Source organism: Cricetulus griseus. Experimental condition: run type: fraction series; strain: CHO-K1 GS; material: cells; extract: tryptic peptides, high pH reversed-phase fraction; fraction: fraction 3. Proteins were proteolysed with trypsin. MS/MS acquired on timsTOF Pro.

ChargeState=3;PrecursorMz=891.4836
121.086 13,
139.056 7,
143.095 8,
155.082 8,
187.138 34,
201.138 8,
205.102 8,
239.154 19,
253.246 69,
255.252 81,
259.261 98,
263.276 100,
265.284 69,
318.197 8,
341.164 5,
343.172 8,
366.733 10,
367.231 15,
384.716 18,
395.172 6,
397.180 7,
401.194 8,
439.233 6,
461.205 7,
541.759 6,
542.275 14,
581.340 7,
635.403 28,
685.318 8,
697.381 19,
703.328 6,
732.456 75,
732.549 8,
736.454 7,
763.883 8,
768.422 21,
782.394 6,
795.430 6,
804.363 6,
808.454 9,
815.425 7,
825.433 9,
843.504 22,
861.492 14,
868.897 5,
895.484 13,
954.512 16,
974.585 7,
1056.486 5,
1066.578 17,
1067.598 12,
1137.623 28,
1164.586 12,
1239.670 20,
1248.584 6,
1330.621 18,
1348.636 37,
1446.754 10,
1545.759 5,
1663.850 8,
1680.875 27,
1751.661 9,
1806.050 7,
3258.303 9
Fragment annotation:
m/z 635.40: y3 +PSK[+304.2071]
m/z 732.46: y4 +P
m/z 366.73: y4++
m/z 861.49: y5 +E
m/z 974.59: y6 +I
m/z 697.38: b4
m/z 768.42: b5 +A
m/z 825.43: b6 +G
m/z 1066.58: b8 +QL
m/z 1137.62: b9 +A
m/z 843.50: y5-H2O
m/z 795.43: y12-NH3++
m/z 1446.75: b12-H2O
m/z 1680.88: b14-H2O
m/z 461.21: int(PESF)
m/z 703.33: int(PESFIE)
Ranking: {"[+304.2071]-FSSAAGQLATPESFIEPPSK[+304.2071]": "90%"}
Molecular formula: C109[13C]14H192N24[15N]4O37 | Precursor error: -2.4 ppm | Explained intensity: 26% | Bonds covered: 9 of 19 | Observed mass: 2671.429 Da | Order taken from the database: F1-A4, Q7-L8, T10-F14, P18-K20